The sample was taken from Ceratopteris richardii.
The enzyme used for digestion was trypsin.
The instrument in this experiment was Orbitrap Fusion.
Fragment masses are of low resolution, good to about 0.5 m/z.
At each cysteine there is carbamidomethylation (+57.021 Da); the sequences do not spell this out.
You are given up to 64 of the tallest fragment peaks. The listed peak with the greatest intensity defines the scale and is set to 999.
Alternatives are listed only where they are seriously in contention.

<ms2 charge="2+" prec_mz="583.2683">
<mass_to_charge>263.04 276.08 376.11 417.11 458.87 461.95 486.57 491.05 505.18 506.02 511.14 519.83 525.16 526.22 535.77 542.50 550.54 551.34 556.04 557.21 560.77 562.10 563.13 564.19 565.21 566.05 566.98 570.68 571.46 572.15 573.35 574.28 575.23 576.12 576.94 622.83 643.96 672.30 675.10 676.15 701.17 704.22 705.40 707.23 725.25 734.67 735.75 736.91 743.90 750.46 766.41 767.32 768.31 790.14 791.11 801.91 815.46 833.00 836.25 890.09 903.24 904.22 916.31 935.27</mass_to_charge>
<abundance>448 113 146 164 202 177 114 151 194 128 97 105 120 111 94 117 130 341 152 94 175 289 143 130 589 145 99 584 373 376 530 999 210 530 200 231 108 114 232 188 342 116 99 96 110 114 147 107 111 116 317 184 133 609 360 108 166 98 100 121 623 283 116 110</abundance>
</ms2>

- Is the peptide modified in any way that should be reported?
  Yes. Mods: oxidation on M2.

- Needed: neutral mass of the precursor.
  A neutral mass of 1164.522 Da follows from (m/z − 1.00728) × 2.

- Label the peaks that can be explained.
  y2 (276.08), y3 (461.95), y4 (576.12), y5 (675.10), y6 (790.14), y7 (903.24), b2 (263.04), b4 (491.05), b7 (890.09), precursor-H2O^2 (574.28), y4 isotope (576.94), y6 isotope (791.11), y7 isotope (904.22)

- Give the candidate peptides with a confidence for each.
  DM[Oxidation]IDVNWTR
Confidence in the match: high

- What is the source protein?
  Ferredoxin--nitrite reductase, chloroplastic (KP509_19G051000, A0A8T2SM98), residues 414 to 422.

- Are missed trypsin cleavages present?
  No.

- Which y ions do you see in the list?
  y2, y3, y4, y5, y6 and y7.

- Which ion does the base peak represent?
  The ion at m/z 574.28 is precursor-H2O^2, corresponding to the whole peptide after loss of water.